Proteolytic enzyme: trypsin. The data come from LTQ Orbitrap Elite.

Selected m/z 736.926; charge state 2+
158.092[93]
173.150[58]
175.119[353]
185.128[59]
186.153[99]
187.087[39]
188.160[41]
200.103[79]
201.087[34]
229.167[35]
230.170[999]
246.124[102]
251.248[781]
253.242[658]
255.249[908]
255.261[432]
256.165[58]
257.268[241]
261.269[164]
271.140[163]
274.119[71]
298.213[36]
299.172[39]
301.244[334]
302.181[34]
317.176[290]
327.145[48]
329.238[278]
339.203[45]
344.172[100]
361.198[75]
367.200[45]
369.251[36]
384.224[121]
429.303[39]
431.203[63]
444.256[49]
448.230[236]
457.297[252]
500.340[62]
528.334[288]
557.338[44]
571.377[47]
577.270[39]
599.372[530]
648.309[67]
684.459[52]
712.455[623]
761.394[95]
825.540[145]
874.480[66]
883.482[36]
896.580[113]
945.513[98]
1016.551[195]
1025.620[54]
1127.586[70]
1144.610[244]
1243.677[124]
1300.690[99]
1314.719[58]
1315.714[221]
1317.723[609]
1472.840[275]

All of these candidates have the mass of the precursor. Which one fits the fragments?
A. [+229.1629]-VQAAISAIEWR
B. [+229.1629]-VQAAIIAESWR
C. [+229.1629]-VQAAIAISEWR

B fits best. Matches (b and y ions) = 12 for A, 18 for B and 14 for C.

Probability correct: 0.99
Marked peaks: 175.119 y1 +R, 361.198 y2 +W, 448.230 y3 +S, 577.270 y4 +E, 648.309 y5 +A, 761.394 y6 +I, 874.480 y7 +I, 945.513 y8 +A, 1016.551 y9 +A, 1144.610 y10 +Q, 329.238 b1 +[+229.1629]-V, 457.297 b2 +Q, 528.334 b3 +A, 599.372 b4 +A, 712.455 b5 +I, 825.540 b6 +I, 896.580 b7 +A, 1025.620 b8 +E, 158.092 y1-NH3, 344.172 y2-NH3, 431.203 y3-NH3, 1127.586 y10-NH3, 301.244 a1, 429.303 a2, 500.340 a3, 571.377 a4, 684.459 a5, 1472.840 parent, 256.165 internal AAI, 271.140 internal QAA, 298.213 internal AII, 369.251 internal AAII, 384.224 internal QAAI, 230.170 whole tag